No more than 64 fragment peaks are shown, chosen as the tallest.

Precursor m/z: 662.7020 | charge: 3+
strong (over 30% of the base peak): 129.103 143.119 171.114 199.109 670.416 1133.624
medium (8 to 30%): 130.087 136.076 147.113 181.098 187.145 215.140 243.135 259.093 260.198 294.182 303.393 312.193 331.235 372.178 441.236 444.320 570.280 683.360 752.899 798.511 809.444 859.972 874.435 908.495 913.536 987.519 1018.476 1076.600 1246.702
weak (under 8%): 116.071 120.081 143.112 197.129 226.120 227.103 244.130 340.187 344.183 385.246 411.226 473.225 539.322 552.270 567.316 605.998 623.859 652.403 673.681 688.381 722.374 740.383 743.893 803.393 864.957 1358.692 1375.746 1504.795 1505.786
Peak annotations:
ion	m/z
y1	147.11
y2	260.20
y3	331.24
y4	444.32
y6	670.42
y7	798.51
y8	913.54
y9	1076.60
y10	1133.62
y10²⁺	567.32
y11	1246.70
y11²⁺	623.86
y12	1375.75
y12²⁺	688.38
y13	1504.80
y13²⁺	752.90
y14²⁺	809.44
y15²⁺	859.97
y16²⁺	908.50
y16³⁺	606.00
b2	171.11
b7	740.38
y1-H2O	129.10
y1-NH3	130.09
y6-H2O	652.40
y13-H2O²⁺	743.89
b7-H2O	722.37
a2	143.12
int PT-H2O	181.10
int TI-CO	187.15
int TI-H2O	197.13
int PT	199.11
int TI	215.14
int PE	227.10
int IE	243.14
int DK	244.13
int EE	259.09
int IPT-H2O	294.18
int IPT	312.19
int PEL	340.19
int TIE	344.18
int IEE	372.18
int PELA	411.23
int PTIE	441.24
int TIEE	473.23
int PTIEE	570.28
int PTIEEL	683.36
immonium Y	136.08
y13+i	1505.79
Proposed peptide: GIPTIEELGYDKPELALK
Certainty: high, 99%
PTMs: none; Mass error: +6.1 ppm; Matched intensity: 88%; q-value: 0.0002; Source protein: Cytochrome c oxidase subunit 5A, mitochondrial (COX5A, Q94514); Location: 127-144; Measured neutral mass: 1985.084 Da; Peptide ends: one end was not made by the enzyme; Residues whose order the peaks leave open: G1-I2, P13-E14

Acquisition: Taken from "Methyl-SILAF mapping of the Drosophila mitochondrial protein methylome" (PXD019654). The biological material was derived from Drosophila melanogaster. Digest: trypsin. Peptide fragmentation: HCD.